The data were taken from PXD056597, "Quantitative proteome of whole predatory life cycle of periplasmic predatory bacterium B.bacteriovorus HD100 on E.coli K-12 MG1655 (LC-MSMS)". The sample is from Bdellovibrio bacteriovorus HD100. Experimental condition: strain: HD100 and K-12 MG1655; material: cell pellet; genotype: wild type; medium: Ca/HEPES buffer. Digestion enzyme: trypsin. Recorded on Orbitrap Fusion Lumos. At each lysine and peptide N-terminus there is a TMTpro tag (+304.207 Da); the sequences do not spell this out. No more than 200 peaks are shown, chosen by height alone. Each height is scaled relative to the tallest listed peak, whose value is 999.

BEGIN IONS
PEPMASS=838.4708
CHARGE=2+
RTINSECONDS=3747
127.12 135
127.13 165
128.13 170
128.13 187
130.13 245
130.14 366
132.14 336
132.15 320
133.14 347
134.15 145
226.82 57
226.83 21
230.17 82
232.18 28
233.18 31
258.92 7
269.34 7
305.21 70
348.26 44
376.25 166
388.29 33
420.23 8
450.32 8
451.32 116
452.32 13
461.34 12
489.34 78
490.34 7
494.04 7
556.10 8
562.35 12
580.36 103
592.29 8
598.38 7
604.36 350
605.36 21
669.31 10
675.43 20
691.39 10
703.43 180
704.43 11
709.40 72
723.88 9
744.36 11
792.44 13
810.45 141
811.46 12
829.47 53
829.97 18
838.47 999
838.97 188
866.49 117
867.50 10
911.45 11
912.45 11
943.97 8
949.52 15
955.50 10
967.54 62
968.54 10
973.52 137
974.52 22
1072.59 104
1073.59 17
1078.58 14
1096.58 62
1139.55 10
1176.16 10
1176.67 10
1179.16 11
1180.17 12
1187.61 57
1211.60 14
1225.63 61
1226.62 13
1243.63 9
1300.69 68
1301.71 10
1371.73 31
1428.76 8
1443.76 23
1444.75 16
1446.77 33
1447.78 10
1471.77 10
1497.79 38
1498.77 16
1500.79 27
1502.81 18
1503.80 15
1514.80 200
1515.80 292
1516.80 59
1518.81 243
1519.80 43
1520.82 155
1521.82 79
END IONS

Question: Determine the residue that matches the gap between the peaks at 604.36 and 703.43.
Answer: The interval measures 99.07 and matches valine (V), residue mass 99.07.

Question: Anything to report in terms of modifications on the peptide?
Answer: Negative.

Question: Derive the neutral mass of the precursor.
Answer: The value is 1674.927 Da, the product of (m/z − 1.00728) and 2.

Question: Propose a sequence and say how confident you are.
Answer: ALDVYTEEK
Est. probability: 99%

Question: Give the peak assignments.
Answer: 451.32 is y1+, 580.36 is y2+, 709.40 is y3+, 810.45 is y4+, 973.52 is y5+, 1072.59 is y6+, 1187.61 is y7+, 1300.69 is y8+, 376.25 is b1+, 489.34 is b2+, 604.36 is b3+, 703.43 is b4+, 866.49 is b5+, 967.54 is b6+, 1096.58 is b7+, 1225.63 is b8+, 562.35 is y2-H2O+, 691.39 is y3-H2O+, 792.44 is y4-H2O+, 955.50 is y5-H2O+, 949.52 is b6-H2O+, 1078.58 is b7-H2O+, 348.26 is a1+, 461.34 is a2+, 675.43 is a4+, 829.47 is parent-H2O++, 838.47 is parent++, 305.21 is whole tag, 127.12 is reporter ion, 127.13 is reporter ion, 128.13 is reporter ion, 128.13 is reporter ion, 130.13 is reporter ion, 130.14 is reporter ion, 132.14 is reporter ion, 132.15 is reporter ion, 133.14 is reporter ion, 134.15 is reporter ion, 452.32 is y1+ M+1, 490.34 is b2+ M+1, 605.36 is b3+ M+1, 704.43 is b4+ M+1, 811.46 is y4+ M+1, 829.97 is parent-H2O++ M+1, 838.97 is parent++ M+1, 867.50 is b5+ M+1, 968.54 is b6+ M+1, 974.52 is y5+ M+1, 1073.59 is y6+ M+1, 1226.62 is b8+ M+1

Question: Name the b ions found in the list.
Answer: b1, b2, b3, b4, b5, b6, b7 and b8.

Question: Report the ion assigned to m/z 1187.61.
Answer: The signal at m/z 1187.61 corresponds to y7+, namely the last 7 residues (DVYTEEK), charge 1+.

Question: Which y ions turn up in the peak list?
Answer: y1, y2, y3, y4, y5, y6, y7 and y8.

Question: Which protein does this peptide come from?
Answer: Glutamine amidotransferase (B9G79_01210, A0A1Z3N468), residues 172 to 180.